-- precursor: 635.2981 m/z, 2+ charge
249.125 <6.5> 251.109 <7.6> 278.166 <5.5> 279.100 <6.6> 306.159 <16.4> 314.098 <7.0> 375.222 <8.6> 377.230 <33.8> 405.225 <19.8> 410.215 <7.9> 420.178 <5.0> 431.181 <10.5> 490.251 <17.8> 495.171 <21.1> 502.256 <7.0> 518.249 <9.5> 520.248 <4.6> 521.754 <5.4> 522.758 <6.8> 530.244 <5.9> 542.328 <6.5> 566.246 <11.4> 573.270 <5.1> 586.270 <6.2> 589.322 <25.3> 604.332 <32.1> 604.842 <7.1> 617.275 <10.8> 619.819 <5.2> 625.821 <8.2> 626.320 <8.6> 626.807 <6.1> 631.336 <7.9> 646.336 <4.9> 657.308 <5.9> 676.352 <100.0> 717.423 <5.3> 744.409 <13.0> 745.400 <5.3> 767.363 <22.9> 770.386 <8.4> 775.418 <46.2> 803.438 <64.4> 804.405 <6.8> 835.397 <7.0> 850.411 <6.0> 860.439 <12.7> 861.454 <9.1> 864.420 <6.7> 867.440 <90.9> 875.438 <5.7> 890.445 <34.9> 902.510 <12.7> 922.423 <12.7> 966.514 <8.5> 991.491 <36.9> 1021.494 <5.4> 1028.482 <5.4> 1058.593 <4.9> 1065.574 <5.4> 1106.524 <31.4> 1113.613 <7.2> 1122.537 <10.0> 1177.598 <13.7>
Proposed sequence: YS(fo)TDVSVDEVK [likely] or (fo)-YSTDVSVDEVK [unlikely]
These differ only in where the modification sits.
Precursor neutral mass: 1268.582 Da
Fragment matches, assuming the first: [(279.10, "b2"), (375.22, "y3"), (490.25, "y4"), (495.17, "b4"), (589.32, "y5"), (676.35, "y6"), (775.42, "y7"), (890.45, "y8"), (991.49, "y9"), (1106.52, "y10")]

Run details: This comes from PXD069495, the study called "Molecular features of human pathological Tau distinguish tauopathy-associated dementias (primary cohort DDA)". The sample analysed here came from Homo sapiens. Sample details: material: cerebral cortex; clinical group: Alzheimer disease; extract: sarkosyl-insoluble fraction. The digesting enzyme was trypsin. Mass spectrometer used: timsTOF Pro.